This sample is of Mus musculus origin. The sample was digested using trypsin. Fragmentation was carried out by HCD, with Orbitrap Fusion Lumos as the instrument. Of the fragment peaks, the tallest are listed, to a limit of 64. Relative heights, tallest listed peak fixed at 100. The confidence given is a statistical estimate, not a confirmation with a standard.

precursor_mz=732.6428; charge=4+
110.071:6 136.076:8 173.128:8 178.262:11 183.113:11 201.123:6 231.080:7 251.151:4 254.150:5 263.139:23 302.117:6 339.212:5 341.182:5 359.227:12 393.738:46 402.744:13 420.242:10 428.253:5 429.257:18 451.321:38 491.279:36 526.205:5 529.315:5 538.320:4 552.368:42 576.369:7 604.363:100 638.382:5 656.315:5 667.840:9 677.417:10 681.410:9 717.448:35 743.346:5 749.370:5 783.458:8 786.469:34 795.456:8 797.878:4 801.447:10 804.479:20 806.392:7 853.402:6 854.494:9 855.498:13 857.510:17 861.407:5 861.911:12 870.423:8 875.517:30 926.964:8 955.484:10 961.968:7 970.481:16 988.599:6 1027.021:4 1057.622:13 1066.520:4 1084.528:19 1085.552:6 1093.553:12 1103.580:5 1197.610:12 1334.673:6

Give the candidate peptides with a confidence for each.
  (+304.21)-DALLSALSIQNYHLEC(+57.02)NETK(+304.21) | almost certain, 99%

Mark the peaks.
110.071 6 H immonium
136.076 8 Y immonium
173.128 8 internal LS-CO
178.262 11 ?
183.113 11 internal LS-H2O
201.123 6 internal LS
231.080 7 ?
251.151 4 internal HL
254.150 5 ?
263.139 23 ?
302.117 6 ?
339.212 5 ?
341.182 5 ?
359.227 12 ?
393.738 46 ?
402.744 13 ?
420.242 10 b1
428.253 5 ?
429.257 18 ?
451.321 38 y1
491.279 36 b2
526.205 5 ?
529.315 5 ?
538.320 4 ?
552.368 42 y2
576.369 7 a3
604.363 100 b3
638.382 5 ?
656.315 5 ?
667.840 9 y8^2
677.417 10 ?
681.410 9 y3
717.448 35 b4
743.346 5 ?
749.370 5 y9^2
783.458 8 ?
786.469 34 b5-H2O
795.456 8 y4
797.878 4 y10-NH3^2
801.447 10 ?
804.479 20 b5
806.392 7 y10^2
853.402 6 ?
854.494 9 ?
855.498 13 ?
857.510 17 b6-H2O
861.407 5 ?
861.911 12 y11-NH3^2
870.423 8 y11^2
875.517 30 b6
926.964 8 y12^2
955.484 10 y5
961.968 7 y13-NH3^2
970.481 16 y13^2
988.599 6 b7
1027.021 4 y14^2
1057.622 13 b8-H2O
1066.520 4 y6-H2O
1084.528 19 y6
1085.552 6 ?
1093.553 12 ?
1103.580 5 ?
1197.610 12 y7
1334.673 6 y8

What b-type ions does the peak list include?
b1, b2, b3, b4, b5, b6 and b7.